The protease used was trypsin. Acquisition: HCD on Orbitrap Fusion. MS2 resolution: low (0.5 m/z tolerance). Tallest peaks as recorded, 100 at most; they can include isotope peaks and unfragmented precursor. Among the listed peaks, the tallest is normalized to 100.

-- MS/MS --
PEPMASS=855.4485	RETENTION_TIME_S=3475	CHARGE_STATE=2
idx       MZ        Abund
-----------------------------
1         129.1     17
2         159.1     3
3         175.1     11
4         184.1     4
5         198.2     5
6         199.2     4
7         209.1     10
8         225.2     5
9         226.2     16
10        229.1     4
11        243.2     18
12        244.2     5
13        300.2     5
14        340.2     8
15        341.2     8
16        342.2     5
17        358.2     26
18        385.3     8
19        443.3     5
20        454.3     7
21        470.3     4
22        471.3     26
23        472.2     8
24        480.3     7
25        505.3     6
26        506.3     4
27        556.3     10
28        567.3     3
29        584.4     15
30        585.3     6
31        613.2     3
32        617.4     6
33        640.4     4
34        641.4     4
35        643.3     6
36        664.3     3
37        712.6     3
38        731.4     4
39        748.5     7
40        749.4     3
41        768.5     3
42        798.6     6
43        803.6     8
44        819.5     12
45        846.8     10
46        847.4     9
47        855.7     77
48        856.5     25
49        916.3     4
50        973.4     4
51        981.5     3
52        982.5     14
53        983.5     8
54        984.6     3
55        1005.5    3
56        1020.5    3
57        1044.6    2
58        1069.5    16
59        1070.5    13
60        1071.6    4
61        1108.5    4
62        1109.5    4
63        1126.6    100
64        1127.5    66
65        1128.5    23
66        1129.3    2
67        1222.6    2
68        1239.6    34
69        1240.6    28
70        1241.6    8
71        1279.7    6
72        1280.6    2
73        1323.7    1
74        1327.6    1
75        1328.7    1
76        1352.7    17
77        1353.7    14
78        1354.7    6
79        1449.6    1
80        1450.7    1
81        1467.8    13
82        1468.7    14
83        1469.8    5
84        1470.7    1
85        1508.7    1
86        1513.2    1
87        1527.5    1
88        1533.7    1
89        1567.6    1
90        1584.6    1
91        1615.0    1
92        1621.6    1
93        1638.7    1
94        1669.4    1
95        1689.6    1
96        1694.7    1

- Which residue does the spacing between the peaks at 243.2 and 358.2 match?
  The separation is 115.0, consistent with aspartate (D) at residue mass 115.0.

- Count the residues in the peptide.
  A total of 15 residues.

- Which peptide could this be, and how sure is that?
  1) NKDLIGSYAMTELVR	almost certain

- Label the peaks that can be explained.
  y1+ = 175.1, b2-H2O+ = 225.2, b2-NH3+ = 226.2, b2+ = 243.2, b3-H2O+ = 340.2, b3-NH3+ = 341.2, b3+ = 358.2, a4+ = 443.3, b4-NH3+ = 454.3, b4+ = 471.3, b4+ 13C = 472.2, a5+ = 556.3, b5-NH3+ = 567.3, b5+ = 584.4, b5+ 13C = 585.3, y5+ = 617.4, b6+ = 641.4, y6-NH3+ = 731.4, y6+ = 748.5, y6+ 13C = 749.4, y14++ = 798.6, y7+ = 819.5, prec-H2O++ = 846.8, prec-NH3++ = 847.4, y8+ = 982.5, y8+ 13C = 983.5, y9+ = 1069.5, y9+ 13C = 1070.5, y10-H2O+ = 1108.5, y10+ = 1126.6, y10+ 13C = 1127.5, y11-NH3+ = 1222.6, y11+ = 1239.6, y11+ 13C = 1240.6, b12+ = 1323.7, y12+ = 1352.7, y12+ 13C = 1353.7, y13+ = 1467.8, y13+ 13C = 1468.7

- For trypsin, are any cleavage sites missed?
  Yes; the enzyme missed 1, after K2.

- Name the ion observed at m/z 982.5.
  m/z: 982.5 | Ion: y8+ | Description: the last 8 residues (YAMTELVR), charge 1+

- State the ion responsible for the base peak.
  mz=1126.6; ion=y10+; description=the last 10 residues (GSYAMTELVR), charge 1+

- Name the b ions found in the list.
  b2, b3, b4, b5, b6 and b12.